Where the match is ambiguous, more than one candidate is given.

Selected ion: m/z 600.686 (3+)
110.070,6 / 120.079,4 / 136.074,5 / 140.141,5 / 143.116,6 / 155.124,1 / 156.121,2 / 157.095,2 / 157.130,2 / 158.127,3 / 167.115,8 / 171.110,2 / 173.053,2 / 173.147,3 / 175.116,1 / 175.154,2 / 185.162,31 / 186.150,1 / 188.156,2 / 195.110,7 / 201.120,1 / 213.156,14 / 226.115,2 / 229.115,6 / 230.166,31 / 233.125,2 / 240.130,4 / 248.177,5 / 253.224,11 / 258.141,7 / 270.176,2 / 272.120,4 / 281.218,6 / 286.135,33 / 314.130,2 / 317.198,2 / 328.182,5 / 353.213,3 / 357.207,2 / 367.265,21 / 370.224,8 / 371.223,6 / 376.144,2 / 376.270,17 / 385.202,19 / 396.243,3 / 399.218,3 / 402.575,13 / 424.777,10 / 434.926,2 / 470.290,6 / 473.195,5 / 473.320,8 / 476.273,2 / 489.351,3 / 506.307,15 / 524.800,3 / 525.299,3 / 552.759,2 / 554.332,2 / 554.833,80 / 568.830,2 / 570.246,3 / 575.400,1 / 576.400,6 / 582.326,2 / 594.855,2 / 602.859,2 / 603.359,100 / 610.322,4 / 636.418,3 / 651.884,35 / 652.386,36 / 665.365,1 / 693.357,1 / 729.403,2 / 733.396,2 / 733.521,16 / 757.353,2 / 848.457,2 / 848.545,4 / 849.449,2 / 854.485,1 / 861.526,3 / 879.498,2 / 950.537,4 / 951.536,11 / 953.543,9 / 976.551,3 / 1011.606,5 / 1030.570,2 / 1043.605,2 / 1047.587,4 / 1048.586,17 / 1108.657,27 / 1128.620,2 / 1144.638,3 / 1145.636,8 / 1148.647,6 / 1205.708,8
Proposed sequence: VLDGIPPPYDK[TMT6plex]K[TMT6plex]
Match confidence: confident
Other contenders: none in contention
Backbone bonds with an ion: 10 of 11
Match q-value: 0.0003
Precursor neutral mass: 1799.036 Da
Stretches of unproven order: V1-L2
Ion assignments:
  603.359 y(6)++
  554.833 y(5)++
  652.386 y(7)++ 13C
  651.884 y(7)++
  286.135 internal LDG
  185.162 a(2)
  230.166 intact tag
  1108.657 y(5)
  367.265 y(2)++
  385.202 b(4)
  376.270 y(1)
  733.521 y(2)
  506.307 y(4)++
  213.156 b(2)
  424.777 y(3)++
  167.115 internal PP-CO
  1205.708 y(6)
  195.110 internal PP
  229.115 internal LD
  143.116 internal GI-CO
  1011.606 y(4)
  473.195 internal PPYD
  136.074 immonium Y
  328.182 b(3)
  848.545 y(3)
  399.218 internal LDGI
  570.246 internal PPPYD
  173.053 internal DG
  357.207 a(4)
  171.110 internal GI
  376.144 internal PYD
  733.396 internal PYDK[TMT6plex]
  201.120 internal LD-CO

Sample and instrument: Taxonomy: Mus musculus. Sample details: run type: fraction series; material: striatum; mixed conditions: vehicle + L-dopa and sitagliptin + L-dopa; fraction: fraction 01. Proteins were proteolysed with trypsin. Spectra from Orbitrap Exploris 240, fragmentation method HCD.